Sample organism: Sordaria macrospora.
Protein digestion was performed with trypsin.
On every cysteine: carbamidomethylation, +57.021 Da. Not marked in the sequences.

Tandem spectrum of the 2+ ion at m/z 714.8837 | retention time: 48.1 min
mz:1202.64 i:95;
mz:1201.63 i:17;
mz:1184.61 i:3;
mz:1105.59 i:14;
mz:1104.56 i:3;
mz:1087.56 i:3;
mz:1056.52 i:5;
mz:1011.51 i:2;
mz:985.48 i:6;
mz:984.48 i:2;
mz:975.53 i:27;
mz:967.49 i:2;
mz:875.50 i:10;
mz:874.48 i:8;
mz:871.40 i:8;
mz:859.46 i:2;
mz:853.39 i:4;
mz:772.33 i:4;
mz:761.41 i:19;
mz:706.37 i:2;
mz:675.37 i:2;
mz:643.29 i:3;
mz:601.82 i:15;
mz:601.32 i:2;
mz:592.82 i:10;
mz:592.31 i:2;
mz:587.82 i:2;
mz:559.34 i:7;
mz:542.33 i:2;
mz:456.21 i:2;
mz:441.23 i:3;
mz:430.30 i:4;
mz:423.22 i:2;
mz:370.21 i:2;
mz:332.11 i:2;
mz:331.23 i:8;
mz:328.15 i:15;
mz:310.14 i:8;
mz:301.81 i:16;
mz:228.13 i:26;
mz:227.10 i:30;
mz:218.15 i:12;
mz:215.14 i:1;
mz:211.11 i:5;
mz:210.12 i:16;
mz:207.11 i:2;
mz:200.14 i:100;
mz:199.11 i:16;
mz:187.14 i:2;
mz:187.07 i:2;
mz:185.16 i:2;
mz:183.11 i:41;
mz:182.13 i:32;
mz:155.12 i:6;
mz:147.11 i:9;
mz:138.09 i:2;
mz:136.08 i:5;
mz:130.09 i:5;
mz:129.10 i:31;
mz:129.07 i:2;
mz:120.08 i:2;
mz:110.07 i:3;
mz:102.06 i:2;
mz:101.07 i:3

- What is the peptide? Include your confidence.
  {"QVPETLSDEVLAK": "99%"}

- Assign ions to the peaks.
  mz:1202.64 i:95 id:?;
mz:1201.63 i:17 id:y11+;
mz:1184.61 i:3 id:y11-NH3+;
mz:1105.59 i:14 id:?;
mz:1104.56 i:3 id:y10+;
mz:1087.56 i:3 id:y10-NH3+;
mz:1056.52 i:5 id:?;
mz:1011.51 i:2 id:?;
mz:985.48 i:6 id:?;
mz:984.48 i:2 id:?;
mz:975.53 i:27 id:y9+;
mz:967.49 i:2 id:?;
mz:875.50 i:10 id:?;
mz:874.48 i:8 id:y8+;
mz:871.40 i:8 id:?;
mz:859.46 i:2 id:?;
mz:853.39 i:4 id:b8-NH3+;
mz:772.33 i:4 id:?;
mz:761.41 i:19 id:y7+;
mz:706.37 i:2 id:p-NH3++;
mz:675.37 i:2 id:?;
mz:643.29 i:3 id:int PETLSD;
mz:601.82 i:15 id:?;
mz:601.32 i:2 id:y11++;
mz:592.82 i:10 id:?;
mz:592.31 i:2 id:y11-H2O++;
mz:587.82 i:2 id:?;
mz:559.34 i:7 id:y5+;
mz:542.33 i:2 id:?;
mz:456.21 i:2 id:?;
mz:441.23 i:3 id:int PETL;
mz:430.30 i:4 id:y4+;
mz:423.22 i:2 id:?;
mz:370.21 i:2 id:?;
mz:332.11 i:2 id:int SDE;
mz:331.23 i:8 id:y3+;
mz:328.15 i:15 id:int PET;
mz:310.14 i:8 id:int PET-H2O;
mz:301.81 i:16 id:?;
mz:228.13 i:26 id:b2+;
mz:227.10 i:30 id:int PE;
mz:218.15 i:12 id:y2+;
mz:215.14 i:1 id:int TL;
mz:211.11 i:5 id:b2-NH3+;
mz:210.12 i:16 id:b2-H2O+;
mz:207.11 i:2 id:?;
mz:200.14 i:100 id:a2+;
mz:199.11 i:16 id:int PE-CO;
mz:187.14 i:2 id:int TL-CO;
mz:187.07 i:2 id:?;
mz:185.16 i:2 id:?;
mz:183.11 i:41 id:?;
mz:182.13 i:32 id:?;
mz:155.12 i:6 id:?;
mz:147.11 i:9 id:y1+;
mz:138.09 i:2 id:?;
mz:136.08 i:5 id:?;
mz:130.09 i:5 id:y1-NH3+;
mz:129.10 i:31 id:y1-H2O+;
mz:129.07 i:2 id:?;
mz:120.08 i:2 id:?;
mz:110.07 i:3 id:?;
mz:102.06 i:2 id:immonium E;
mz:101.07 i:3 id:a1+